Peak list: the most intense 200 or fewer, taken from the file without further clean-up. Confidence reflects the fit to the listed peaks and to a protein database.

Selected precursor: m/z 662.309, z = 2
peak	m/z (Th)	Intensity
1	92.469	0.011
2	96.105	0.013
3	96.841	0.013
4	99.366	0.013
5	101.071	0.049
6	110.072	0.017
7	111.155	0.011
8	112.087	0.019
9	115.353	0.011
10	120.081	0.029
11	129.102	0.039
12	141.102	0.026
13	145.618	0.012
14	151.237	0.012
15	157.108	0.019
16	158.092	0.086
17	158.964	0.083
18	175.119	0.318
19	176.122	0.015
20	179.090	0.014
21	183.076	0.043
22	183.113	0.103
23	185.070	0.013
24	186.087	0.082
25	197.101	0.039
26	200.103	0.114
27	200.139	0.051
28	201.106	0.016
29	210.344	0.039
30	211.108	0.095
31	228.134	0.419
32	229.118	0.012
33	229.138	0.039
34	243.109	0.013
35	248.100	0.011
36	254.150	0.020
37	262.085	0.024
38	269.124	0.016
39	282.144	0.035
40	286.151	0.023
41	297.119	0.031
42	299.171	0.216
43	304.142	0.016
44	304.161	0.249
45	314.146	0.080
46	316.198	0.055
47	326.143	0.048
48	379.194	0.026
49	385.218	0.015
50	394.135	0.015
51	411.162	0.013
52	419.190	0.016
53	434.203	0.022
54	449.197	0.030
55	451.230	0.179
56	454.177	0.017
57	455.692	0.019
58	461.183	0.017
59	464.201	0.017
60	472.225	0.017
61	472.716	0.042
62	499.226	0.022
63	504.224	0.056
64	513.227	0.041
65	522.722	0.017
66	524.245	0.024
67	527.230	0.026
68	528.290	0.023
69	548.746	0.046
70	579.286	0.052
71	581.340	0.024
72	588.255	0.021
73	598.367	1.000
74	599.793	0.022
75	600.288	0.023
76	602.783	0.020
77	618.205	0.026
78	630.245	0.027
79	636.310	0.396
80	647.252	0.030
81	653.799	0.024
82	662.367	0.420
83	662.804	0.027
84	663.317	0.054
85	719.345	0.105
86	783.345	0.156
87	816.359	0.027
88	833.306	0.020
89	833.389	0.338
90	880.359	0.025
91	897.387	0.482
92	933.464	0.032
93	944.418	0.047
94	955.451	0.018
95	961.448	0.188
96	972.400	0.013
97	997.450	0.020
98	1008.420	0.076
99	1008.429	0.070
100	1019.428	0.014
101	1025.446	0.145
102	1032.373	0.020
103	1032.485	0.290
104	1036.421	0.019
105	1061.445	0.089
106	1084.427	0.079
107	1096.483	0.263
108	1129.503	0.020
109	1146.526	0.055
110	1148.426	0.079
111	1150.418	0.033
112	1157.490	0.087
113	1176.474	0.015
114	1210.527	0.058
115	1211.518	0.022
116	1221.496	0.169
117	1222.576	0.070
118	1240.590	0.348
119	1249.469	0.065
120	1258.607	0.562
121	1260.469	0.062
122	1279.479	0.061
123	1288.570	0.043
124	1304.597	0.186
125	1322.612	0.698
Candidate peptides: {"INAQNM[+15.9949]GQFER": 0.99}
PTMs: oxidation on M6; Molecular formula: C54H86N18O19S; Monoisotopic mass: 1322.6037 Da; Share of listed intensity explained: 45%; Cleavages seen: 10 of 10; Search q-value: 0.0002; From protein: Component of SufBCD complex (sufB, A0A2K5AP58); Observed mass: 1322.603 Da; Residues the ladder does not order: none
Fragment annotation:
- 897.387: y7+
- 228.134: b2+
- 636.310: y5+
- 833.389: y7-CH4SO+
- 175.119: y1+
- 1032.485: y9-CH4SO+
- 1096.483: y9+
- 304.161: y2+
- 299.171: b3+
- 961.448: y8-CH4SO+
- 451.230: y3+
- 783.345: y6+
- 1025.446: y8+
- 719.345: y6-CH4SO+
- 211.108: b2-NH3+
- 158.092: y1-NH3+
- 314.146: int(NAQ)
- 1008.420: y8-NH3+
- 1210.527: y10+
- 504.224: y8-H2O++
- 1146.526: y10-CH4SO+
- 579.286: y4+
- 200.139: a2+
- 101.071: imm(Q)
- 548.746: y9++
- 513.227: y8++
- 229.138: b2+ 13C
- 282.144: b3-NH3+
- 449.197: y7++
- 120.081: imm(F)
- 880.359: y7-NH3+
- 653.799: precursor-NH3++
- 524.245: b5-NH3+
- 286.151: y2-H2O+
- 434.203: y3-NH3+
- 157.108: y1-H2O+
- 112.087: imm(R-NH3)
- 461.183: int(AQNM[+15.9949])
- 176.122: y1+ 13C

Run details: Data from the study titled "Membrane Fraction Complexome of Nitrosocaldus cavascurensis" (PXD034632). This sample is of Candidatus Nitrosocaldus cavascurensis origin. The sample: material: cell membrane fraction; medium: freshwater medium with 1 mM ammonium chloride and 1 mM pyruvate; setting: bioreactor batch culture at 68 °C, pH 7.0; extract: n-dodecyl-beta-D-maltoside solubilized membrane proteins, blue-native PAGE gel bands. Proteolysis was carried out with trypsin. Instrument used: Q Exactive HF. Processing: isotope clusters collapsed and converted to charge 1; other peaks left as measured.